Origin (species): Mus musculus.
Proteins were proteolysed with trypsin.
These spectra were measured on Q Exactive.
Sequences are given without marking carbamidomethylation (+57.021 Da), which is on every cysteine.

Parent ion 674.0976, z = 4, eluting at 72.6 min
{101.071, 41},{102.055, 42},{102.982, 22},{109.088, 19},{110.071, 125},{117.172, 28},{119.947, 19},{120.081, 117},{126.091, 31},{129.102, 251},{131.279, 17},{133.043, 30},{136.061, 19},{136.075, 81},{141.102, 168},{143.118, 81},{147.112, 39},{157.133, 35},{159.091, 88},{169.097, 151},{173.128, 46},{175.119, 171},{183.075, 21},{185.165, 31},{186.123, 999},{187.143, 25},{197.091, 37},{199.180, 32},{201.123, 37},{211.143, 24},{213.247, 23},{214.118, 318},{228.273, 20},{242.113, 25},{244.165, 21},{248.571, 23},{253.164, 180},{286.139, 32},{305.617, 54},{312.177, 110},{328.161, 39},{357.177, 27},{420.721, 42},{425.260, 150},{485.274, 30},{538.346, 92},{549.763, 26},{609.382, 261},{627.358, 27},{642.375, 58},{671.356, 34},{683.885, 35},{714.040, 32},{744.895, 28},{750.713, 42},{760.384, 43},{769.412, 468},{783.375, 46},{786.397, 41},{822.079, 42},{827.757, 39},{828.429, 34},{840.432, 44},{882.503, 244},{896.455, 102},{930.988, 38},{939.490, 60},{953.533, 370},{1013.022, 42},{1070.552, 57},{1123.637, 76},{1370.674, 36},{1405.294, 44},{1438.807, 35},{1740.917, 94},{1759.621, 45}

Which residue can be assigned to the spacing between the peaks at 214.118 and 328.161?
Observed 114.043, residue mass 114.043, matched to asparagine (N).

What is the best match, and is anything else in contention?
NVNVQNFHTSWKDGLALCALIHR
Chance of being right: 99%
Could also be: -

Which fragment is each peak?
{"101.071": "Imm-Q", "110.071": "Imm-H", "120.081": "Imm-F", "133.043": "Imm-C(cam)", "159.091": "Imm-W", "175.119": "y1", "186.123": "a2", "197.091": "b2-NH3", "214.118": "b2", "286.139": "internal DGL", "312.177": "y2", "328.161": "b3", "357.177": "internal DGLA", "425.260": "y3", "538.346": "y4", "609.382": "y5", "683.885": "y12 2+", "769.412": "y6", "840.432": "b22 3+", "882.503": "y7", "930.988": "y16-NH3 2+", "939.490": "y16 2+", "953.533": "y8", "1013.022": "y17 2+", "1123.637": "y10", "1740.917": "y15"}

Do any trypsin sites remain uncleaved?
The peptide has 1, after K12.

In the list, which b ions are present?
b2, b3 and b22.

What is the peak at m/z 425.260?
The ion y3 gives the peak at m/z 425.260; it corresponds to the last 3 residues (IHR), charge 1+.

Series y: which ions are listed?
y1, y2, y3, y4, y5, y6, y7, y8, y10, y12, y15, y16 and y17.